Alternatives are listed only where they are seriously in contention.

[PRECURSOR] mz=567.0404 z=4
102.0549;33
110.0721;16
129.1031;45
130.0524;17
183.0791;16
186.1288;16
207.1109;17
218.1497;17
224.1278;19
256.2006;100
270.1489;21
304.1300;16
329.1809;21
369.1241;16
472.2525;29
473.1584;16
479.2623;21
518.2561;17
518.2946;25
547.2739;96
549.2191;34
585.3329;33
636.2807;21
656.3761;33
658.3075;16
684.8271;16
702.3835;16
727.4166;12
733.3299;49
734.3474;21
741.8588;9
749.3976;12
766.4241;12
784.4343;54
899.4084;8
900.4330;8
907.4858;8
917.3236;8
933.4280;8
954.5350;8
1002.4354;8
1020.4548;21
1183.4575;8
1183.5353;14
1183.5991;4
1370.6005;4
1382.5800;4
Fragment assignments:
218.1497	y2
547.2739	y5
733.3299	y7
933.4280	y9
1020.4548	y10
684.8271	y13++
472.2525	b5
585.3329	b6
656.3761	b7
784.4343	b8
954.5350	b10
702.3835	b14++
129.1031	y1-H2O
329.1809	y3-H2O
658.3075	y6-H2O
1002.4354	y10-H2O
766.4241	b8-H2O
102.0549	immonium E
Peptide: AKANSLAQLGKYSAEGEAEEAK
Reliability: 99%
Alternatives: nothing close
Formula: C96H157N27O36 | Monoisotopic mass: 2264.1285 Da | Precursor mass error: +1.8 ppm | Explained intensity: 50% | Observed mass: 2264.132 Da | Residues the ladder does not order: A1-S5, K11-Y12, G16-E17, A18-E20, A21-K22

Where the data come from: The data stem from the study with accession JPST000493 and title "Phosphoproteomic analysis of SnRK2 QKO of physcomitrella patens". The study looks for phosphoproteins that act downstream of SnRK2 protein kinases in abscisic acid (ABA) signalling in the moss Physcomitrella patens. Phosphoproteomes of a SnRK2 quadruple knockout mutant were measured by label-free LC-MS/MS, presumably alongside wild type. The proteins underwent trypsin digestion. What were the spectra measured on? TripleTOF 5600.